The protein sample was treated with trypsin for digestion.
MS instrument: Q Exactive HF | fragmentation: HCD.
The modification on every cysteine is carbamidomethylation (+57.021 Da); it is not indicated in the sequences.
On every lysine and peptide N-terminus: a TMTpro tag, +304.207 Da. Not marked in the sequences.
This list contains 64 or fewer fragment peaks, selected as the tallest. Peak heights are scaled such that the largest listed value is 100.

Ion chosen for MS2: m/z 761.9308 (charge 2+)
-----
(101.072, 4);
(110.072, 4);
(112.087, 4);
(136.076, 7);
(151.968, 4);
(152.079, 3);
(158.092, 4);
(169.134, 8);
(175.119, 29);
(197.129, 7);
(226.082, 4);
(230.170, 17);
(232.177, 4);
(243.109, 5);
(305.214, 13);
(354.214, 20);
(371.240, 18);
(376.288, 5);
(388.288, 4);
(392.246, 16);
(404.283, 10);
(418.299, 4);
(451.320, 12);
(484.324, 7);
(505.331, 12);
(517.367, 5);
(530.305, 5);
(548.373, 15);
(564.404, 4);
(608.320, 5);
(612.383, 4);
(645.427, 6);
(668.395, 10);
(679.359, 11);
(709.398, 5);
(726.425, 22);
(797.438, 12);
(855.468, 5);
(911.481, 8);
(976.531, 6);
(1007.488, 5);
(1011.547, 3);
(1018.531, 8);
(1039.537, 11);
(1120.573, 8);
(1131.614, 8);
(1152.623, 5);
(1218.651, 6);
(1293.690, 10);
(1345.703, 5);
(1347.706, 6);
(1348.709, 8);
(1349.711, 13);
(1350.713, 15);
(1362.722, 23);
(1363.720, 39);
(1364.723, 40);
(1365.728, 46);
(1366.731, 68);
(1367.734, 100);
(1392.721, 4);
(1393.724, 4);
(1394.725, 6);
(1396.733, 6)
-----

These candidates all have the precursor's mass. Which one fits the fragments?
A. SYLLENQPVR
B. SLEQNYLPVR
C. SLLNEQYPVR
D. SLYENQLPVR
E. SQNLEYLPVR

D fits best. Totals of matched b and y ions: 7 for A, 9 for B, 7 for C, 15 for D and 7 for E.

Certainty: 99%
Peak labels: imm. Q (101.072), imm. R-17 (112.087), imm. Y (136.076), y1-17 (158.092), y1 (175.119), cleaved tag (305.214), y3-17 (354.214), y3 (371.240), b1 (392.246), y4 (484.324), b2 (505.331), y5 (612.383), b3 (668.395), y6-17 (709.398), y6 (726.425), b4 (797.438), y7 (855.468), b5 (911.481), a6 (1011.547), y8 (1018.531), b6 (1039.537), y9 (1131.614), b7 (1152.623)